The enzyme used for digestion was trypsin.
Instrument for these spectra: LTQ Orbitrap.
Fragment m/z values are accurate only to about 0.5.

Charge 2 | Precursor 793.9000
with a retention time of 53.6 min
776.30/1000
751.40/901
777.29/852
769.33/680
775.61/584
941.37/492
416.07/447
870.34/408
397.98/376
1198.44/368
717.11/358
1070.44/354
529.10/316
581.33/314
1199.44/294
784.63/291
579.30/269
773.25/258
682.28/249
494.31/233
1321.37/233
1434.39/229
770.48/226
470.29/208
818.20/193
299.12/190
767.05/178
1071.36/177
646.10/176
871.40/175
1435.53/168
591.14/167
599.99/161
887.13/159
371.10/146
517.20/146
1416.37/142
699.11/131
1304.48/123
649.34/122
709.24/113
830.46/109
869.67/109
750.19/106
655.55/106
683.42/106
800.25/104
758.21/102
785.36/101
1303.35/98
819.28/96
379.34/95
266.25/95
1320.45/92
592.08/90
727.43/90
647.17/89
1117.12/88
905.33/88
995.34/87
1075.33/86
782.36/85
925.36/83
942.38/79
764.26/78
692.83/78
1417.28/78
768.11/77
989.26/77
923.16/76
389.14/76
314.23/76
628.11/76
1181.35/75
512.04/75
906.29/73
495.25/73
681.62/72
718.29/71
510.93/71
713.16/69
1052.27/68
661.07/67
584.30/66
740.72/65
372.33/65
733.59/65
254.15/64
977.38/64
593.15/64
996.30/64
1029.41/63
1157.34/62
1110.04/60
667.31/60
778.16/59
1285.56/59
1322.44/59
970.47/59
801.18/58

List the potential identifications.
DSSVQEATSTSDILK(+6.02) (prob. 99%)

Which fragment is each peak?
b4-H2O (371.10); b4 (389.14); y4 (494.31); y4 iso1 (495.25); b5 (517.20); y5 (581.33); b6-H2O (628.11); b6 (646.10); b6 iso1 (647.17); y12++ (649.34); y6 (682.28); y6 iso1 (683.42); y13++ (692.83); b7-H2O (699.11); b7 (717.11); b7 iso1 (718.29); y7 (769.33); y7 iso1 (770.48); parent-H2O++ (784.63); b8-H2O (800.25); b8 (818.20); b8 iso1 (819.28); y8 (870.34); y8 iso1 (871.40); b9 (905.33); y9 (941.37); y9 iso1 (942.38); b10-NH3 (989.26); y10 (1070.44); y10 iso1 (1071.36); b11-H2O (1075.33); y11 (1198.44); y11 iso1 (1199.44); b13-H2O (1303.35); b13-NH3 (1304.48); b13 (1321.37); b13 iso1 (1322.44); b14 (1434.39); b14 iso1 (1435.53)